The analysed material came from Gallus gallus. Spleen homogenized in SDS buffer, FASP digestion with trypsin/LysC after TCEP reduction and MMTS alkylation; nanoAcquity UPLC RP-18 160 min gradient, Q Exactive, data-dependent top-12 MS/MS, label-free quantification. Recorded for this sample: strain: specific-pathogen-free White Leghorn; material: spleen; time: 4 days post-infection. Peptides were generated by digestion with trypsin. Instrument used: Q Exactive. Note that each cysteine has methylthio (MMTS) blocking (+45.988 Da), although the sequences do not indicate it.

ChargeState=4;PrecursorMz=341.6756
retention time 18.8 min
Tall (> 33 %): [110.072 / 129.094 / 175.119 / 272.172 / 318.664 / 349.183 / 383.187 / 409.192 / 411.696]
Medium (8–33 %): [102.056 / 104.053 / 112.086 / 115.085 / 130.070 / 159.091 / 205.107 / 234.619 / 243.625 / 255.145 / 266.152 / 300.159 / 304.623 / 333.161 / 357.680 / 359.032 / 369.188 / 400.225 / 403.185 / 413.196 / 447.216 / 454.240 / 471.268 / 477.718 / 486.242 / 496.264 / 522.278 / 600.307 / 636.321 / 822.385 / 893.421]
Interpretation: RHDINEGAAQPR
Match probability: 0.99
Modified residues: none
Molecular formula: C55H90N22O19
Calculated monoisotopic mass: 1362.6753 Da
Share of listed intensity explained: 63%
Bonds covered: 8 of 11
Protein: EF hand-containing protein 1 (Q49B65)
Taxon: Gallus gallus
Neutral mass: 1362.673 Da
Peak annotations: 102.056 immonium E | 110.072 immonium H | 112.086 immonium R-17 | 175.119 y1 | 255.145 y2-17 | 272.172 y2 | 318.664 b5^2 | 383.187 b6^2 | 403.185 b7-17^2 | 409.192 b3 | 411.696 b7^2 | 413.196 y8-17^2 | 447.216 b8^2 | 454.240 y4-17 | 471.268 y4 | 522.278 b4 | 636.321 b5 | 822.385 b7 | 893.421 b8